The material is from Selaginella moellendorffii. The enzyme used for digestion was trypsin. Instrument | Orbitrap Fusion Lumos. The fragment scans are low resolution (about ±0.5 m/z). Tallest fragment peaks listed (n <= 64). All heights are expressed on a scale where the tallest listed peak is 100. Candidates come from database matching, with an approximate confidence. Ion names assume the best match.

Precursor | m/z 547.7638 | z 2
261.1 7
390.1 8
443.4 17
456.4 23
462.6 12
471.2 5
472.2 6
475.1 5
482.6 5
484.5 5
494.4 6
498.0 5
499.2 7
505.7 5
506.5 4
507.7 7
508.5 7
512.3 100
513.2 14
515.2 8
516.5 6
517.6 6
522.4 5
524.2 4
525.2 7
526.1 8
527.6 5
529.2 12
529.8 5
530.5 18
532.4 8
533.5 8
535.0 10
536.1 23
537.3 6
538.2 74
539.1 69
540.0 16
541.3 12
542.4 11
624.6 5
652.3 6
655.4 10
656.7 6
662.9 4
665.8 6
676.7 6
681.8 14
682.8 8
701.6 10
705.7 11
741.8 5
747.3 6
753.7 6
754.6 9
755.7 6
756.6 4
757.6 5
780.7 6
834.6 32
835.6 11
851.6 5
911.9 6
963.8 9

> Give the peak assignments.
261.1 b2+
390.1 b3+
443.4 y5+
652.3 b5+
705.7 y7+
834.6 y8+
835.6 y8+ 13C
851.6 b8+
963.8 y9+

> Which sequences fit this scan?
MEEYVGAAPK - very high

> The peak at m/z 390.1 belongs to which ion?
The signal at m/z 390.1 is annotated b3+: the first 3 residues (MEE), charge 1+.

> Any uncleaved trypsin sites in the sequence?
No site was missed.